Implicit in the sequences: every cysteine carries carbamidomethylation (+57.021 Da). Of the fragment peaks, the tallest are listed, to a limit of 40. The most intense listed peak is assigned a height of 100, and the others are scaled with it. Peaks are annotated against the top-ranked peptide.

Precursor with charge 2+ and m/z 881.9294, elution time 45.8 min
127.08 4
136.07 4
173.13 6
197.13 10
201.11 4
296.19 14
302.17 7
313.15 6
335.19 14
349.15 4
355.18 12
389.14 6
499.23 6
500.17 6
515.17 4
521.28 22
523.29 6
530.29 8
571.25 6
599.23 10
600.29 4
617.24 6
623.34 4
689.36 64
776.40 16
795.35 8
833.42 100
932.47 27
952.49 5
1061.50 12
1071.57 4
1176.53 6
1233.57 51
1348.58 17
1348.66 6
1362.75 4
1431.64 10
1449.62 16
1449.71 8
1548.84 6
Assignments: 833.42: y(8); 689.36: y(6); 1233.57: y(12); 932.47: y(9); 521.28: y(4); 1348.58: y(13); 1449.62: y(14); 776.40: y(7); 296.19: b(3)-H2O; 335.19: y(3); 197.13: b(2)-H2O; 1431.64: y(14)-H2O; 530.29: b(5); 302.17: internal TVT; 313.15: internal GSPA; 1176.53: y(11)
Putative peptide: LTVTDGDEVGSPAWSTK [99%]
PTMs: none; Molecular formula: C76H119N19O29; Matched intensity: 73%; Precursor neutral mass: 1761.844 Da; Order not shown by the fragments: L1-V3, D7-E8, P12-A13, S15-K17

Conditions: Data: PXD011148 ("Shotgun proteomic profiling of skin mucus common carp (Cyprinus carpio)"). Organism: Cyprinus carpio. Experimental condition: material: skin mucus; treatment: Ichthyophthirius multifiliis exposure by cohabitation; time: 1 day post-exposure; group: exposed 1 day. Digestion protease: trypsin. The data come from TripleTOF 5600.